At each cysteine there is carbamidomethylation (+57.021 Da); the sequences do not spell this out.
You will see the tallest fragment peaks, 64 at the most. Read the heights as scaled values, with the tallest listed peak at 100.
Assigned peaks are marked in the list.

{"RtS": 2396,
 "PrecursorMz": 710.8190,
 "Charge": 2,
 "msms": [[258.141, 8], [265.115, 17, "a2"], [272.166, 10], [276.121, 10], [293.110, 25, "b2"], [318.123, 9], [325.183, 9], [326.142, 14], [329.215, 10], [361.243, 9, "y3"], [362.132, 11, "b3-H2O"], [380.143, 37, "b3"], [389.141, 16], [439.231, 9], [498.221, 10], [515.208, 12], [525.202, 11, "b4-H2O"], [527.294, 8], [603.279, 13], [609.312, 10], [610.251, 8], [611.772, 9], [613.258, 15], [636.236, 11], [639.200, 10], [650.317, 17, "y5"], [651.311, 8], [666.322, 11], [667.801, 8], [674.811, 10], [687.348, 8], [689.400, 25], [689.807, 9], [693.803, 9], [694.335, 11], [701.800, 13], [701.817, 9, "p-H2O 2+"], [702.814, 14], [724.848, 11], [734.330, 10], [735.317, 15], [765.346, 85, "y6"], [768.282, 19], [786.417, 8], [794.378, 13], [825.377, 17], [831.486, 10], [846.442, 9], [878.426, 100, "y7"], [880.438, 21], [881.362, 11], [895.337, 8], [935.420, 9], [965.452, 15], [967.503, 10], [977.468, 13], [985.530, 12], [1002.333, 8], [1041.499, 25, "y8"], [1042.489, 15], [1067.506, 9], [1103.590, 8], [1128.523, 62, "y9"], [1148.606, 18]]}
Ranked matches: {"YESYLDCELTK": "very high"}
Calculated monoisotopic mass: 1419.6228 Da
Precursor mass error: +0.5 ppm
Cleavages seen: 6 of 10
From protein: Phosphatidylinositol 4,5-bisphosphate 3-kinase catalytic subunit delta isoform (PIK3CD, O00329)
Measured neutral mass: 1419.623 Da
Residues the ladder does not order: Y1-E2, C7-E8, L9-K11

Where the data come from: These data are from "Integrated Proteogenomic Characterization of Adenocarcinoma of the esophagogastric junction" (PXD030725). Sample from Homo sapiens. Tissue ground under liquid nitrogen, lysed, TCA precipitated, trypsin digested; phosphopeptides enriched by IMAC; nanoElute reversed-phase gradient, timsTOF Pro in PASEF mode. The enzyme used for digestion was trypsin.